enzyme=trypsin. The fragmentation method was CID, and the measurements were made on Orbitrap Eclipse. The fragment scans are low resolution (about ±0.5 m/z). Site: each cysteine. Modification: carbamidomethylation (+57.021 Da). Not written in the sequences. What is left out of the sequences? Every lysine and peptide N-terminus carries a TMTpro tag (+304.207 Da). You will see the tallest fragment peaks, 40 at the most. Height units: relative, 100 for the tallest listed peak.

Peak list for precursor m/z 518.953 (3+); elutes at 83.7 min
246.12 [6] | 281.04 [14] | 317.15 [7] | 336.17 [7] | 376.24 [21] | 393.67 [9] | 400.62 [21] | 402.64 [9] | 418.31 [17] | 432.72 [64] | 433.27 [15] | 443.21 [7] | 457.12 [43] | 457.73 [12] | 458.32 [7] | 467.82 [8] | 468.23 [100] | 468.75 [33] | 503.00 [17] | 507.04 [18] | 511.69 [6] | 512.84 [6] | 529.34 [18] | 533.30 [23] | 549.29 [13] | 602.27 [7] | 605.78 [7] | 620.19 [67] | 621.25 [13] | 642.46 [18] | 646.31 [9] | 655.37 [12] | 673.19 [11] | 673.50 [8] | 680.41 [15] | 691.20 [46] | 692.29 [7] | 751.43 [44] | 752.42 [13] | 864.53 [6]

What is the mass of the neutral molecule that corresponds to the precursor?
That works out to 1553.837 Da: (m/z − 1.00728) × 3.

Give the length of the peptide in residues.
Length: 12 residues.

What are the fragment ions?
246.12 = y2, 317.15 = y3, 418.31 = y4, 402.64 = y8++, 680.41 = b3, 751.43 = b4, 376.24 = b4++, 864.53 = b5, 432.72 = b5++, 468.23 = b6++, 655.37 = b10++, 602.27 = y6-H2O, 393.67 = y8-H2O++, 646.31 = b10-H2O++, 503.00 = b7-H2O++ or y10-H2O++, 533.30 = y5 or b2, 620.19 = y6 or b9++, 691.20 = b11++ or y7, 752.42 = b4 iso1

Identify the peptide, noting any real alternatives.
DLFALASDTAAR
P(correct): 99%